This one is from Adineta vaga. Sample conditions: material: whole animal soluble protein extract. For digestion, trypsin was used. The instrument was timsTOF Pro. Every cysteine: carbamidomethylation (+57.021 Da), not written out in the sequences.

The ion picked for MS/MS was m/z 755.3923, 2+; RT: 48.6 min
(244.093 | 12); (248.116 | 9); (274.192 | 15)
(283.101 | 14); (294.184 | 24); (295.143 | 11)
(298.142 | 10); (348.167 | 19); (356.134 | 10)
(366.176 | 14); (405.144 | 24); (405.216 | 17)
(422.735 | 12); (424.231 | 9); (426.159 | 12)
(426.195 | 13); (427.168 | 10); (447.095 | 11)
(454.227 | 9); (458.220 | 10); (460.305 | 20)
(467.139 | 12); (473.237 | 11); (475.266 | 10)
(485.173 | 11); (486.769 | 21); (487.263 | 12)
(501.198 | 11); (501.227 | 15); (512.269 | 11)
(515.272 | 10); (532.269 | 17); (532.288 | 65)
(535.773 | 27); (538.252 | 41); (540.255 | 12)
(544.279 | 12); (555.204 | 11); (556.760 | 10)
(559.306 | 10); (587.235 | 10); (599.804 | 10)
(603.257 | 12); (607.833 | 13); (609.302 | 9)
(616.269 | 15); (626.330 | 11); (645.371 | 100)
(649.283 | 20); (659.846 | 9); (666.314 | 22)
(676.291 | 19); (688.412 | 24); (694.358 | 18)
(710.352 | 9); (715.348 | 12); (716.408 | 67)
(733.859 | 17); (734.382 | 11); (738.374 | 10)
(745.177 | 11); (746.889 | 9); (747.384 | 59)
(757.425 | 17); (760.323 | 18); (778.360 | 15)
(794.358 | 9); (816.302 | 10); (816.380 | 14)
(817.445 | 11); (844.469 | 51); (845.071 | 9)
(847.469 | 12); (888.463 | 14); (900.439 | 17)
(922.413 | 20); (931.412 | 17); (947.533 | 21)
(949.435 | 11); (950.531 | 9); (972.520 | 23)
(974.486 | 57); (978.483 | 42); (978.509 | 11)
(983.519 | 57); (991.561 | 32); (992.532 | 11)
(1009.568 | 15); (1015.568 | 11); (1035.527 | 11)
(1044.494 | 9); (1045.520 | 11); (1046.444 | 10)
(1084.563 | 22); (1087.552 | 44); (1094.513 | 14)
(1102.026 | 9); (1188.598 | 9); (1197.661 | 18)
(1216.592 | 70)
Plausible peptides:
* RIFDIAQQDEFK | 0.99
Formula: C68H104N18O21 | Calculated mass: 1508.7623 Da | Precursor error: +5.1 ppm | Bond coverage: 7 of 11 | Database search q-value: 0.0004 | Measured neutral mass: 1508.770 Da
Fragment matches: 294.18 -> y2; 538.25 -> y4; 666.31 -> y5; 794.36 -> y6; 978.48 -> y8; 532.29 -> b4; 645.37 -> b5; 716.41 -> b6; 844.47 -> b7; 422.74 -> b7^2; 972.52 -> b8; 486.77 -> b8^2; 1087.55 -> b9; 544.28 -> b9^2; 1216.59 -> b10; 405.22 -> y3-H2O; 649.28 -> y5-NH3; 535.77 -> b9-NH3^2; 599.80 -> b10-H2O^2; 688.41 -> a6; 1188.60 -> a10